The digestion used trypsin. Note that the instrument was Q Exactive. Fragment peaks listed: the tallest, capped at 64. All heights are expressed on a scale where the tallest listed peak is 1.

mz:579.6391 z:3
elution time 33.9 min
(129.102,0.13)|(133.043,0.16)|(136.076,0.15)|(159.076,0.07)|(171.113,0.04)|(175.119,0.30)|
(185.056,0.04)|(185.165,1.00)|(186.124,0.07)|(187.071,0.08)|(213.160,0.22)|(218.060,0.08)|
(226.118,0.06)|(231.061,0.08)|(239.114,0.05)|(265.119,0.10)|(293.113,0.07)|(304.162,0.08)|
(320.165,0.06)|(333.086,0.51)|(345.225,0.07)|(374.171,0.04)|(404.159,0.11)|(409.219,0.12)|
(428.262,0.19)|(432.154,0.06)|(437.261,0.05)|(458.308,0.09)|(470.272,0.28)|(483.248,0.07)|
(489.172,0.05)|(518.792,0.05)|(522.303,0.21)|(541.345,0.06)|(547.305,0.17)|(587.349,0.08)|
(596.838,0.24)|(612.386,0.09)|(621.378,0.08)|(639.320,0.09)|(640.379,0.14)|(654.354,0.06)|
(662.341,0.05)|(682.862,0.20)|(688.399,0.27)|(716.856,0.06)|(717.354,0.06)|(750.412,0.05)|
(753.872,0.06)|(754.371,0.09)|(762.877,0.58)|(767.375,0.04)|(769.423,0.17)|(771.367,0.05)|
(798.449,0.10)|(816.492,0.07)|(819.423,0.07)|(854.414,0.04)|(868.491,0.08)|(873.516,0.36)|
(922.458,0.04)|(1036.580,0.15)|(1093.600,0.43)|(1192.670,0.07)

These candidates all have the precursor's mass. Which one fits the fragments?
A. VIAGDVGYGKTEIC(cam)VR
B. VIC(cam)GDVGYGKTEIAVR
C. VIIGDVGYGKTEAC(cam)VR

VIC(cam)GDVGYGKTEIAVR, listed as B. Matched b and y ions by option: 5 for A, 19 for B and 4 for C.

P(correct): 99%
Marked peaks: 175.119 (y1), 345.225 (y3), 458.308 (y4), 587.349 (y5), 688.399 (y6), 816.492 (y7), 873.516 (y8), 437.261 (y8^2), 1036.580 (y9), 518.792 (y9^2), 1093.600 (y10), 547.305 (y10^2), 1192.670 (y11), 596.838 (y11^2), 654.354 (y12^2), 682.862 (y13^2), 762.877 (y14^2), 819.423 (y15^2), 213.160 (b2), 753.872 (y14-H2O^2), 754.371 (y14-NH3^2), 185.165 (a2), 171.113 (internal-AV), 186.124 (internal-GK), 218.060 (internal-C(cam)G), 333.086 (internal-C(cam)GD), 432.154 (internal-C(cam)GDV), 133.043 (Imm-C(cam)), 136.076 (Imm-Y)
Apparently also in the isolation window: THGYNQDGDEVISFR [z=3] - 239.114 (b2), 409.219 (y3), 522.303 (y4), 750.412 (y6), 922.458 (y8)